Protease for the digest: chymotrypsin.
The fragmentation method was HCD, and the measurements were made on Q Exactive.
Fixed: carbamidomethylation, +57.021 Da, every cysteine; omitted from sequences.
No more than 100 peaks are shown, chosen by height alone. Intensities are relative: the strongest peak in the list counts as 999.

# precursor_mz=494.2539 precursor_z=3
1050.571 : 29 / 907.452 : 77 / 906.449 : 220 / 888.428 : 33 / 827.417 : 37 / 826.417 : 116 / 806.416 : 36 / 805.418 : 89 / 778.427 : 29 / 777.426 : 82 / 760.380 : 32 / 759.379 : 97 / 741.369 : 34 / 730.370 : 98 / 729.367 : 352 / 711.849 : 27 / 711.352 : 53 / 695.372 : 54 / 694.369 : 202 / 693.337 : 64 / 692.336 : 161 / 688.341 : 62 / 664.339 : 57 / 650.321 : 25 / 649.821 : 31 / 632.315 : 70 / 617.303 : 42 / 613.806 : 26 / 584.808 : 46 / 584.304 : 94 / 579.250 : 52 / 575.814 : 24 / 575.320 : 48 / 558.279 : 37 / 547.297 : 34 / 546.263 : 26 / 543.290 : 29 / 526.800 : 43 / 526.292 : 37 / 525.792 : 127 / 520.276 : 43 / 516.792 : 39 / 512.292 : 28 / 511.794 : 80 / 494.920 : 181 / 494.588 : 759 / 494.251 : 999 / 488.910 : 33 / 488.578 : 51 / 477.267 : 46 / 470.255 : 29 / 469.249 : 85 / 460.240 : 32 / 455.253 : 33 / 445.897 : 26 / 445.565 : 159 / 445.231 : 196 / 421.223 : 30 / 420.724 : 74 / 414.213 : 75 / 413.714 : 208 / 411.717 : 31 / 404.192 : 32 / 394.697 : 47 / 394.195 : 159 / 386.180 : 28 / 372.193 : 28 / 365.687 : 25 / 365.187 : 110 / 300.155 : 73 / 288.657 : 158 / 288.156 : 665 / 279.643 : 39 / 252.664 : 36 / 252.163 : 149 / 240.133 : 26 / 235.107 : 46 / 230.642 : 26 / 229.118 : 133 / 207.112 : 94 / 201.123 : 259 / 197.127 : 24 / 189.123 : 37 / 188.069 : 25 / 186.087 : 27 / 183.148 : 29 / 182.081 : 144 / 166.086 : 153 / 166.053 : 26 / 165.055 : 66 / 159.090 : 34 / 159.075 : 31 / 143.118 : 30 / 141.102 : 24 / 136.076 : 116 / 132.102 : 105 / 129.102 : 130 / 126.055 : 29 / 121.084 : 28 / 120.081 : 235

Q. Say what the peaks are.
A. y1 166.086; y5 694.369; y7 906.449; b3 2+ 230.642; b4 2+ 288.156; b6 2+ 394.195; b4-NH3 558.279; b4-NH3 2+ 279.643; b8-NH3 2+ 520.276; b9-NH3 2+ 584.304; b10-NH3 2+ 649.821; parent-NH3 3+ 488.578; parent 3+ 494.251; internal PDLRQM 741.369; Imm-F 120.081; Imm-F iso1 121.084; b4 2+ iso1 288.657; b6 2+ iso1 394.697; parent-NH3 3+ iso1 488.910; parent 3+ iso1 494.588; parent 3+ iso2 494.920; b9-NH3 2+ iso1 584.808; b10-NH3 2+ iso1 650.321; y5 iso1 695.372; y7 iso1 907.452

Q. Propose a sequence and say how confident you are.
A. RFRDPDLRQMF
ID confidence: confident

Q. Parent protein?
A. RNA binding protein fox-1 homolog 1 (RBFOX1, Q9NWB1), residues 127 to 137 (shared; other genes: 2).

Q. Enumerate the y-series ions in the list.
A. y1, y5 and y7.

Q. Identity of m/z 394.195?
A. At m/z 394.195: b6 2+, corresponding to the first 6 residues (RFRDPD), charge 2+.

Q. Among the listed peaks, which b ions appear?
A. b3, b4 and b6.